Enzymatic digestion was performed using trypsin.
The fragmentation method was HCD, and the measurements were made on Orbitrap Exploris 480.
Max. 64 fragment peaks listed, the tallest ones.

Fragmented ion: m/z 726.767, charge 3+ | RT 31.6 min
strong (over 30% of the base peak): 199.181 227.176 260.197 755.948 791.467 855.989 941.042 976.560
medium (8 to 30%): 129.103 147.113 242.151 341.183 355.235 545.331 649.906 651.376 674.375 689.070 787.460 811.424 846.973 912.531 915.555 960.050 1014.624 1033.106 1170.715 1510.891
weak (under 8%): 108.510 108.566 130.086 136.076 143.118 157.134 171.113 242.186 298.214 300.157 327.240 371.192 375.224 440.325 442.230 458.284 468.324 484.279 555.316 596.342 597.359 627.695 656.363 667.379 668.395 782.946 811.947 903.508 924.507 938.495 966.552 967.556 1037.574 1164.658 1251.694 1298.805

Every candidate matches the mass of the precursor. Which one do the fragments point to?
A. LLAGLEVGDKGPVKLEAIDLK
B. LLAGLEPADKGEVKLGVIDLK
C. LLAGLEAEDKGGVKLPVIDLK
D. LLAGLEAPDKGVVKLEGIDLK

D; LLAGLEAPDKGVVKLEGIDLK. Match counts for b and y ions: 15 for A, 18 for B, 18 for C and 28 for D.

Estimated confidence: firm
Assigned peaks: 976.56 is y19^2+, 199.18 is a2, 227.18 is b2, 941.04 is y18^2+, 755.95 is y14^2+, 260.20 is y2, 855.99 is y16^2+, 791.47 is y15^2+, 129.10 is y1-H2O, 651.38 is y19^3+, 355.24 is b4, 787.46 is y7, 912.53 is y17^2+, 242.15 is LAG internal, 147.11 is y1, 1170.72 is y11, 649.91 is y12^2+, 545.33 is y5, 915.56 is y8, 689.07 is y20^3+, 1014.62 is y9, 674.38 is y6, 1033.11 is y20^2+, 1510.89 is y14, 341.18 is PDK internal, 960.05 is b19^2+, 371.19 is AGLE internal, 440.33 is a5, 967.56 is y19-H2O^2+, 375.22 is y3, 327.24 is a4, 627.70 is y18^3+, 298.21 is b3, 596.34 is PDKGVV internal, 300.16 is GLE internal, 656.36 is y6-H2O, 130.09 is y1-NH3, 597.36 is b6, 668.40 is b7, 143.12 is GL-CO internal, 468.32 is b5, 1298.81 is y12, 1164.66 is b12, 171.11 is GL internal, 458.28 is y8^2+, 242.19 is y2-H2O